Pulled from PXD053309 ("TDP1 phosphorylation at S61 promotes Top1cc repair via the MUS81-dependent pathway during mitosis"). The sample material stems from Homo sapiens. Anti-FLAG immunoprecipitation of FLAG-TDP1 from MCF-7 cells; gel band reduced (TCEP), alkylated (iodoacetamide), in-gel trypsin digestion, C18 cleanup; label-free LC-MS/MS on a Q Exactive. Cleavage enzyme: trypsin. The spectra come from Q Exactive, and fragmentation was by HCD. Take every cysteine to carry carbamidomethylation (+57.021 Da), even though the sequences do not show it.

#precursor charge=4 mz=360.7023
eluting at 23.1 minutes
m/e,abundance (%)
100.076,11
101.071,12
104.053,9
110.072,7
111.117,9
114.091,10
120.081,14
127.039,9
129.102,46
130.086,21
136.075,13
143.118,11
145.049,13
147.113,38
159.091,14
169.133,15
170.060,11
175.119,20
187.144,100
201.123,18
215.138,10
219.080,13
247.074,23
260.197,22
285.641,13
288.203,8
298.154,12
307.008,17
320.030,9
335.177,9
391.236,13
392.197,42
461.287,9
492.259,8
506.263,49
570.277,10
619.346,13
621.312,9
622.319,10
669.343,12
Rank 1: HRFEVNPVWKK
Conf.: secure
Alternatives: none
PTMs: none; Formula: C68H102N20O15; Monoisotopic mass: 1438.7834 Da; Matched intensity: 33%; Protein's organism: Homo sapiens; Observed mass: 1438.780 Da
Fragment matches:
| m/z | ion |
|---|---|
| 147.113 | y1 |
| 461.287 | y3 |
| 570.277 | b4 |
| 285.641 | b4++ |
| 669.343 | b5 |
| 335.177 | b5++ |
| 392.197 | b6++ |
| 129.102 | y1-H2O |
| 130.086 | y1-NH3 |
| 110.072 | H immonium |
| 120.081 | F immonium |
| 159.091 | W immonium |